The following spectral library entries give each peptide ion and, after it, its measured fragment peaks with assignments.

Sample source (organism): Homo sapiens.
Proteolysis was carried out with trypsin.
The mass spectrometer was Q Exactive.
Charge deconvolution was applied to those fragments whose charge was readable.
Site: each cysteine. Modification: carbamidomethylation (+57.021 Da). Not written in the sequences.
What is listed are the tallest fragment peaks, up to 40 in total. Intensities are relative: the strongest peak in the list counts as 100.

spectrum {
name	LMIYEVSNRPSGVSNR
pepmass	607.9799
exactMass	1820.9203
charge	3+
   peak_mz         RA        ion
--------------------------------
   129.103          4
   133.043          3
   136.076         11     imm(Y)
   159.091          2
   169.133         41
   175.119          7         y1
   197.129          1
   217.137         42         a2
   245.132         28         b2
   249.159          6 internal IY-CO
   277.154          2 internal IY
   279.098          1
   358.216          3         b3
   392.180          4 internal YEV
   436.736          2       y8^2
   493.761          1       y9^2
   494.263          1     y9^2+i
   716.367         12         y7
   723.860          1
   724.354          3  y13-NH3^2
   760.398          1
   781.396          2
   785.393          3
   855.919          4
  1087.554         10
  1169.600          2
  1186.624         44
  1284.634          4    y12-NH3
  1301.649         37        y12
  1448.691          3
  1464.713         92        y13
  1559.792          3    y14-H2O
  1577.796        100        y14
  1708.840         19        y15
}
Estimated confidence: firm

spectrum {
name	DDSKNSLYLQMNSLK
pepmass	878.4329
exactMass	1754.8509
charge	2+
   peak_mz         RA        ion
--------------------------------
   129.102        100     y1-H2O
   130.086         12     y1-NH3
   136.075         15     imm(Y)
   147.113         23         y1
   154.012          3
   159.599          5
   173.129          4
   175.119          3
   198.123         11 internal SK-H2O
   200.140          3
   204.089          3
   206.544          4
   216.134         38 internal SK
   231.062          4         b2
   242.149          4 internal LQ
   260.197          7         y2
   313.150          3
   318.091          3         b3
   347.229         12         y3
   410.169          6
   461.272         13         y4
   530.293          3
   542.221          4     b5-H2O
   543.202          3     b5-NH3
   560.234         12         b5
   592.312         19         y5
   703.342          4     y6-NH3
   720.371         18         y6
   833.457         20         y7
   996.517         27         y8
  1109.605          7         y9
  1147.521          3    b10-NH3
  1196.632         23        y10
  1310.677         31        y11
}
Estimated confidence: firm